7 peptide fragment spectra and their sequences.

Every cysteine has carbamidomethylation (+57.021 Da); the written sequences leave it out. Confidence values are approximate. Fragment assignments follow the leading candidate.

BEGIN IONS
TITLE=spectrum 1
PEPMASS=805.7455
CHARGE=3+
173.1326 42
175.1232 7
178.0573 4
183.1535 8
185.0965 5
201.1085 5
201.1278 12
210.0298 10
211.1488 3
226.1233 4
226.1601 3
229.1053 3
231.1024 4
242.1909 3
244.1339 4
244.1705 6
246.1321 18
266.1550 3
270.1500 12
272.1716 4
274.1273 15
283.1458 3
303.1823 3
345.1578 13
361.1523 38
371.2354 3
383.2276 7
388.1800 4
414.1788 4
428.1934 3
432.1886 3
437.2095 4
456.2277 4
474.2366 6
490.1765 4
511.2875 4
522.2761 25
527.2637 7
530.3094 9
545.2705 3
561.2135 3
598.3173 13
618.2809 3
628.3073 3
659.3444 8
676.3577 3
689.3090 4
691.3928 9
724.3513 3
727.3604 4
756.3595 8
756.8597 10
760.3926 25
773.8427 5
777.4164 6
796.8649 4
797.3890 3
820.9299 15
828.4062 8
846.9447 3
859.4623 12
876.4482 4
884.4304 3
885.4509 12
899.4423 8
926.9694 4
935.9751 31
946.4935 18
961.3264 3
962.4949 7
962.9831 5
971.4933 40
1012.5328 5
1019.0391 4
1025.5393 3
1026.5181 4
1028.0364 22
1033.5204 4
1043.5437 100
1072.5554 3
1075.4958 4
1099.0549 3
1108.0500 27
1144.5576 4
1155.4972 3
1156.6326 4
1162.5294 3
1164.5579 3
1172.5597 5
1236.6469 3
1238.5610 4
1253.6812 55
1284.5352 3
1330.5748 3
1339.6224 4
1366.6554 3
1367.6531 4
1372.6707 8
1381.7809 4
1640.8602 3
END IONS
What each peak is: int. CLA = 345.16, b3+ = 361.15, int. SGDK = 388.18, b4-H2O+ = 456.23, b4+ = 474.24, y9++ = 522.28, b5-H2O+ = 527.26, y4+ = 530.31, b5+ = 545.27, b6-H2O+ = 628.31, y5+ = 659.34, y12++ = 691.39, y6+ = 760.39, y14++ = 777.42, y15++ = 820.93, y7+ = 859.46, y16-H2O++ = 876.45, y16++ = 885.45, y17-H2O++ = 926.97, y17++ = 935.98, y8+ = 946.49, y18-H2O++ = 962.49, y18-NH3++ = 962.98, y18++ = 971.49, y19-H2O++ = 1019.04, y9-H2O+ = 1025.54, y9-NH3+ = 1026.52, y19++ = 1028.04, y9+ = 1043.54, y20-H2O++ = 1099.05, y20++ = 1108.05, y10+ = 1156.63, b11+ = 1162.53, y11-NH3+ = 1236.65, y11+ = 1253.68, b13+ = 1372.67, y12+ = 1381.78, y15+ = 1640.86
Best match: SICLATESGDKPIPSVTENIQR
P(correct): 99%
Calculated mass: 2414.2111 Da; Mass error: +1.5 ppm; Protein's organism: Mus musculus; Measured neutral mass: 2414.215 Da

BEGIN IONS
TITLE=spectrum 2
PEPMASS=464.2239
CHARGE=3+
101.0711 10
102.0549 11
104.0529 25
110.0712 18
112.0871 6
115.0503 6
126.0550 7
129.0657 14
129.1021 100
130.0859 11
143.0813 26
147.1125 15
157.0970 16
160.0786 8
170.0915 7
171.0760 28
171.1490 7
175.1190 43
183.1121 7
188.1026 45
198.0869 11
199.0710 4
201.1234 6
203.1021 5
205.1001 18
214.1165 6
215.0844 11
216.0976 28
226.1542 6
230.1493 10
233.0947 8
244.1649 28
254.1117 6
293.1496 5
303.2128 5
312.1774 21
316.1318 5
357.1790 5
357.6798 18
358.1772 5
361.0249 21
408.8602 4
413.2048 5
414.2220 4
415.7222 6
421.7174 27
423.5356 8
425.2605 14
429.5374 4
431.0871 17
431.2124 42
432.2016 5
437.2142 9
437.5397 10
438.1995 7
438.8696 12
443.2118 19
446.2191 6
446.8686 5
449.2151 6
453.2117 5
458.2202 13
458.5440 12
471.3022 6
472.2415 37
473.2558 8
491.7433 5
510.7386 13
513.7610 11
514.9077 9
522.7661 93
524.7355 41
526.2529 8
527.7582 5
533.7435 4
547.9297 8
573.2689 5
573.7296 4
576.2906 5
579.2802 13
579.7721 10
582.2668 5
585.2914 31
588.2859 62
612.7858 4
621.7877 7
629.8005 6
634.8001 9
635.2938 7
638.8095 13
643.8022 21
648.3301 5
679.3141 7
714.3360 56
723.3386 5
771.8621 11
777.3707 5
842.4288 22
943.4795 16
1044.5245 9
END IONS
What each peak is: immonium E = 102.05, immonium M = 104.05, immonium H = 110.07, immonium R-NH3 = 112.09, y1+ = 175.12, a2+ = 188.10, b2-H2O+ = 198.09, b2-NH3+ = 199.07, int. TT = 203.10, int. TM-CO = 205.10, int. TM-H2O = 215.08, b2+ = 216.10, int. TK = 230.15, int. TM = 233.09, y4++ = 293.15, y2+ = 312.18, y6-NH3++ = 413.20, y6++ = 421.72, y3+ = 425.26, precursor-H2O+++ = 458.22, precursor-NH3+++ = 458.54, y7++ = 472.24, y8-H2O++ = 513.76, y8++ = 522.77, y9-H2O++ = 579.28, y9-NH3++ = 579.77, y4+ = 585.29, y9++ = 588.29, y10-H2O++ = 629.80, y10++ = 638.81, y5+ = 714.34, y6+ = 842.43, y7+ = 943.48, y8+ = 1044.52
Best match: NTMTTKECLHR
P(correct): 99%
Calculated mass: 1389.6493 Da; Mass error: +0.4 ppm; Measured neutral mass: 1389.650 Da

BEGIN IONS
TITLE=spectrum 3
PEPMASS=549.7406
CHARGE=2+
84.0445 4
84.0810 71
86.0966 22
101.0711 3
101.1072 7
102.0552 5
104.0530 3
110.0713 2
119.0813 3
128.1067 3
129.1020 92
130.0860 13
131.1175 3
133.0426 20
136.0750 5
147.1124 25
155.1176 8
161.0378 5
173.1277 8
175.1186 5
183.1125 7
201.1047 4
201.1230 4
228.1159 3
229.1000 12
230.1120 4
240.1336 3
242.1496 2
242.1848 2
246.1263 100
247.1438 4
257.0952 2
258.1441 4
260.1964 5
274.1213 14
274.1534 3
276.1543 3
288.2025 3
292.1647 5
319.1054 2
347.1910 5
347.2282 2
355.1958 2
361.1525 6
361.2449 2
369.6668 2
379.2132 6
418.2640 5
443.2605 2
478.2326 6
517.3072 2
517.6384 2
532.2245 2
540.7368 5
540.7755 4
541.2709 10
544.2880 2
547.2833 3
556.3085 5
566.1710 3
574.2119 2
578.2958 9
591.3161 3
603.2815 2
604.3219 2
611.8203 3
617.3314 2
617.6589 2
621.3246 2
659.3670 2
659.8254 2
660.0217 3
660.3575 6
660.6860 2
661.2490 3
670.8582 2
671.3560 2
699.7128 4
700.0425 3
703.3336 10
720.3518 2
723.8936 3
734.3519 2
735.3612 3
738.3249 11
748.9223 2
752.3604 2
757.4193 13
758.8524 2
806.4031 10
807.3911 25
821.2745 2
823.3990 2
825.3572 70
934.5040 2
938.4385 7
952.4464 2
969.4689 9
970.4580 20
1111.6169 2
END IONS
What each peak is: immonium K-NH3 = 84.08, immonium L/I = 86.10, immonium K = 101.11, y1-H2O+ = 129.10, y1-NH3+ = 130.09, a1+ = 133.04, y1+ = 147.11, y4-NH3++ = 201.12, y2-H2O+ = 242.18, a2+ = 246.13, y2+ = 260.20, b2+ = 274.12, int. CGT = 319.11, b3+ = 361.15, y3+ = 361.24, y6++ = 369.67, y4+ = 418.26, precursor-H2O++ = 540.74, y5+ = 578.30, y6+ = 738.32, b7-H2O+ = 821.27, y7+ = 825.36, y8+ = 938.44
Best match: CLSCCGTIK
P(correct): 99%
Calculated mass: 1097.4668 Da; Mass error: -0.1 ppm; Protein's organism: Mus musculus; Measured neutral mass: 1097.467 Da

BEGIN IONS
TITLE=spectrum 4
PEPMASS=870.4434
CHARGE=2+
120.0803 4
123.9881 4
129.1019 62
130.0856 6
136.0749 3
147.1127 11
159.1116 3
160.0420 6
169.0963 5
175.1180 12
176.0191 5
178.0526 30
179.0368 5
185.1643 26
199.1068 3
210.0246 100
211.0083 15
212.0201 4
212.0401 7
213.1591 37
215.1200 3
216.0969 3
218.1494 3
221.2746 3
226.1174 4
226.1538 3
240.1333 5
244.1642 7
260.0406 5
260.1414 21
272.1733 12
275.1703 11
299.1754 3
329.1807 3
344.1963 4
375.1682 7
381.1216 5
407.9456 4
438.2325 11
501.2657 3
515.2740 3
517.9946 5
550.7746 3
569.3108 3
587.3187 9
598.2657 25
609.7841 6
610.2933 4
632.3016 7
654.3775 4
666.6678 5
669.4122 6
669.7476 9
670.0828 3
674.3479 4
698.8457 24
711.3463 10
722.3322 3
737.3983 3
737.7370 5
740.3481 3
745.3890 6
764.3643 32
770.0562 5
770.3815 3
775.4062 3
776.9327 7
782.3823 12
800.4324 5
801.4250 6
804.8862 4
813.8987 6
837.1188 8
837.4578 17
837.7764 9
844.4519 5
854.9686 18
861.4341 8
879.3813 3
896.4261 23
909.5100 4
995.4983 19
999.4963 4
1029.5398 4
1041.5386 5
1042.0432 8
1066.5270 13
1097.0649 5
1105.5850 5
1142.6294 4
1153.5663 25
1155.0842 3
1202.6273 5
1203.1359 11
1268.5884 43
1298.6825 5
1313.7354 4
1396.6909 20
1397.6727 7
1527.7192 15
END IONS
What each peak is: y1-H2O+ = 129.10, y1-NH3+ = 130.09, immonium Y = 136.07, y1+ = 147.11, a2+ = 185.16, b2+ = 213.16, y2+ = 218.15, int. MK = 260.14, y3+ = 275.17, int. NAI = 299.18, b3+ = 344.20, int. MKD = 375.17, int. CYG = 381.12, y4+ = 438.23, b10++ = 515.27, b5-H2O+ = 569.31, b5+ = 587.32, y5+ = 598.27, b6+ = 674.35, y13++ = 698.85, y6+ = 711.35, b7+ = 745.39, y14++ = 764.36, y7+ = 782.38, y15-H2O++ = 804.89, y15++ = 813.90, b8+ = 844.45, precursor-H2O++ = 861.43, y8+ = 896.43, y9+ = 995.50, b10+ = 1029.54, y10+ = 1066.53, b11+ = 1142.63, y11+ = 1153.57, y12+ = 1268.59, y13+ = 1396.69, y13+ 13C = 1397.67, y14+ = 1527.72
Best match: LVMKDSAVNAICYGAK
P(correct): 99%
Calculated mass: 1738.8746 Da; Mass error: -1.4 ppm; Protein's organism: Mus musculus; Measured neutral mass: 1738.872 Da

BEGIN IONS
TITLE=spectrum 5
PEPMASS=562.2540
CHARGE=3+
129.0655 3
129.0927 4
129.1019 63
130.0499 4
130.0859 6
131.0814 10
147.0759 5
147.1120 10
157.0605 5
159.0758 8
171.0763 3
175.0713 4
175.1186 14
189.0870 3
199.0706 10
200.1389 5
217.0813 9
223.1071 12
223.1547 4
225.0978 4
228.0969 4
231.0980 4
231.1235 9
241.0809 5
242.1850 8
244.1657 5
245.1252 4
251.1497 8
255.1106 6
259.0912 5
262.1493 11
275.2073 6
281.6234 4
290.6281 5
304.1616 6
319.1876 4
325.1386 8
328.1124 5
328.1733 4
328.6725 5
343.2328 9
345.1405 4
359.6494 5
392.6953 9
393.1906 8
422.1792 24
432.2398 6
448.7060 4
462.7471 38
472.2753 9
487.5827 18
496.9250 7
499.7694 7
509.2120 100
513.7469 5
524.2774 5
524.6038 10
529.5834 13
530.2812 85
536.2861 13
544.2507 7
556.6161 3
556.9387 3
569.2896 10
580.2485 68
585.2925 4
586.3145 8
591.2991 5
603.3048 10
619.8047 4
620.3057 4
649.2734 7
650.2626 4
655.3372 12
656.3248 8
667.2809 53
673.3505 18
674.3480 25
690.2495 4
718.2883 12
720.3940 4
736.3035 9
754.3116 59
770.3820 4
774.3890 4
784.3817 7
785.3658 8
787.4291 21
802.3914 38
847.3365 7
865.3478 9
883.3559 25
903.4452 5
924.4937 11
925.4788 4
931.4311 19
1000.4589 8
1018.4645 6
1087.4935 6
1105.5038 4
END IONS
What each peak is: int. SA-CO = 131.08, int. SS-CO = 147.08, int. SS-H2O = 157.06, int. SA = 159.08, int. SS = 175.07, y1+ = 175.12, int. SE-CO = 189.09, int. SE-H2O = 199.07, int. SE = 217.08, int. TE = 231.10, int. EE-H2O = 241.08, b2+ = 242.19, y2-NH3+ = 245.13, y4++ = 255.11, int. EE = 259.09, y2+ = 262.15, y5-H2O++ = 281.62, y5++ = 290.63, y6-H2O++ = 325.14, b6-H2O++ = 328.17, b3+ = 343.23, int. TEN = 345.14, b7-H2O++ = 392.70, b7-NH3++ = 393.19, y3+ = 422.18, b4+ = 472.28, y4+ = 509.21, b10-H2O++ = 544.25, b5-NH3+ = 569.29, y5+ = 580.25, b5+ = 586.31, y6-H2O+ = 649.27, b6-H2O+ = 655.34, b6-NH3+ = 656.32, y6+ = 667.28, b6+ = 673.35, y7-H2O+ = 736.30, y7+ = 754.31, a7+ = 774.39, b7-H2O+ = 784.38, b7-NH3+ = 785.37, b7+ = 802.39, y8-H2O+ = 865.35, y8+ = 883.36, a8+ = 903.45, b8+ = 931.43, b9-H2O+ = 1000.46, b9+ = 1018.46, b10-H2O+ = 1087.49, b10+ = 1105.50
Best match: KLTENSEESSASCSR
P(correct): 99%
Calculated mass: 1683.7370 Da; Mass error: +1.9 ppm; Protein's organism: Mus musculus; Measured neutral mass: 1683.740 Da

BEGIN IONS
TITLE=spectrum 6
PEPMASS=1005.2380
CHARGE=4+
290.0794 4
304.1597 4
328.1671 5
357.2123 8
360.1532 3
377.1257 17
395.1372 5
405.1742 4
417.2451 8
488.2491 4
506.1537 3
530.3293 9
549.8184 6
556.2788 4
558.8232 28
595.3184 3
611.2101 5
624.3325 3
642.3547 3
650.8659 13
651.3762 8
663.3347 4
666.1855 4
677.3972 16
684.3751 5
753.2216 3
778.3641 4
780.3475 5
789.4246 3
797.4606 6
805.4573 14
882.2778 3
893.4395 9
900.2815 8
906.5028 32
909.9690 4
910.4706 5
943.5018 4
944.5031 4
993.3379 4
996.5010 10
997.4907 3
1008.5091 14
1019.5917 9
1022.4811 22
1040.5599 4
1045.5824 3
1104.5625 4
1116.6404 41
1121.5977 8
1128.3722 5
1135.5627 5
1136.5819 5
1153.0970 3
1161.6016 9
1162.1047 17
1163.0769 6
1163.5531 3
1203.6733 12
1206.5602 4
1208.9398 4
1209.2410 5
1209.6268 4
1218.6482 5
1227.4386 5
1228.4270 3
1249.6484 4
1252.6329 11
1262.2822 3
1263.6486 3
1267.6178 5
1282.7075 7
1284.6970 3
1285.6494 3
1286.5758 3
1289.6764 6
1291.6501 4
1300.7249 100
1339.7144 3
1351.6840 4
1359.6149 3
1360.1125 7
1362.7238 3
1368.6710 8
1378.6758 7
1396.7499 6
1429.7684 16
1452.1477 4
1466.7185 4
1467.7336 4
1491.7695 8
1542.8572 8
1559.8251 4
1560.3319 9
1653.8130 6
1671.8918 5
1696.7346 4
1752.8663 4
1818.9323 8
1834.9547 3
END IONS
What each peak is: int. CE = 290.08, y2+ = 304.16, int. PMV = 328.17, int. IDK = 357.21, int. PFD = 360.15, b3-H2O+ = 377.13, b3+ = 395.14, y3+ = 417.25, int. PFDK = 488.25, int. TDCE = 506.15, y4+ = 530.33, y9-H2O++ = 549.82, int. PMVID = 556.28, y9++ = 558.82, b5+ = 611.21, int. PSPLTQ = 624.33, y11-NH3++ = 642.35, y11++ = 650.87, y11++ 13C = 651.38, y5+ = 677.40, int. PMVIDK = 684.38, int. PFDKYE = 780.35, y6+ = 805.46, b7-H2O+ = 882.28, b7+ = 900.28, y7+ = 906.50, y8+ = 1019.59, y18-NH3++ = 1104.56, y9+ = 1116.64, b9+ = 1128.37, y28+++ = 1136.58, y19-NH3++ = 1153.10, y19++ = 1161.60, y19++ 13C = 1162.10, y10+ = 1203.67, y20-NH3++ = 1209.63, b10+ = 1227.44, b10+ 13C = 1228.43, y11-H2O+ = 1282.71, b21-NH3++ = 1286.58, y11+ = 1300.72, y22++ = 1339.71, b22++ = 1359.61, b22++ 13C = 1360.11, y12+ = 1429.77, y13+ = 1542.86, y26++ = 1559.83, y26++ 13C = 1560.33, y14+ = 1671.89, b14+ = 1696.73, y29-H2O++ = 1752.87, y15+ = 1834.95
Best match: FSCTDCEPMVIDKLPFDKYELEPSPLTQFILER
P(correct): 99%
Calculated mass: 4016.9250 Da; Mass error: -0.5 ppm; Protein's organism: Mus musculus; Measured neutral mass: 4016.923 Da

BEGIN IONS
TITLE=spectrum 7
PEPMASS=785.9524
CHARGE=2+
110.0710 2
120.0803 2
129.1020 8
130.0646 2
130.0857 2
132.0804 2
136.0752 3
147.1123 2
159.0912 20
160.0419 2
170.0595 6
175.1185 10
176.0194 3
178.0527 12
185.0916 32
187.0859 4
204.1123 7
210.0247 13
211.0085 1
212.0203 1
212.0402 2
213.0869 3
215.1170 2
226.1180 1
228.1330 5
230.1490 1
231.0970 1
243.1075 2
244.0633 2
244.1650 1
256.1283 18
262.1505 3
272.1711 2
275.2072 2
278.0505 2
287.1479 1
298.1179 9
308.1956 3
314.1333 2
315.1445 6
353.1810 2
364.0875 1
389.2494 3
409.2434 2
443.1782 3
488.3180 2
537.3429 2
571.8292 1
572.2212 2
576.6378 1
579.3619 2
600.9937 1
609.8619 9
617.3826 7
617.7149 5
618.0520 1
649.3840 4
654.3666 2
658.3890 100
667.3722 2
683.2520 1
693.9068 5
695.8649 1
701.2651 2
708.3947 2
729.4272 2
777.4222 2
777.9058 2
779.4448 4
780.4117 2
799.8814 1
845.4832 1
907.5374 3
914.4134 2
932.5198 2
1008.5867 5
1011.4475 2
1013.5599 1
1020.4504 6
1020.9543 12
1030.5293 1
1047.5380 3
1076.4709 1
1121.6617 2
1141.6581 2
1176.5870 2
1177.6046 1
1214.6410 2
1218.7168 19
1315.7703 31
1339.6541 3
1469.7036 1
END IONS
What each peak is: immonium Y = 136.08, y1+ = 175.12, b2+ = 185.09, a3+ = 228.13, int. TK = 230.15, b3+ = 256.13, int. PPL = 308.20, b4+ = 353.18, int. PPLT = 409.24, int. PPLTK = 537.34, y4+ = 579.36, y10++ = 609.86, y11-H2O++ = 649.38, y11++ = 658.39, y12++ = 693.91, y13++ = 729.43, y6+ = 779.44, b9-H2O+ = 845.48, y7+ = 907.54, y8+ = 1008.59, y9+ = 1121.66, y10+ = 1218.72, y11+ = 1315.77
Best match: [+42.0106]-AAAPPLTKAEYLKR
P(correct): 99%
Calculated mass: 1569.8879 Da; Mass error: +1.5 ppm; Protein's organism: Mus musculus; Measured neutral mass: 1569.890 Da

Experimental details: Taxon: Mus musculus. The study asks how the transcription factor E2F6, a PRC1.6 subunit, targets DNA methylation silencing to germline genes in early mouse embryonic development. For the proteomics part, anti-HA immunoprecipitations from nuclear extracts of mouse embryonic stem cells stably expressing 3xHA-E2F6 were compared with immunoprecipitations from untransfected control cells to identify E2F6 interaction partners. Acquisition instrument: Q Exactive Plus.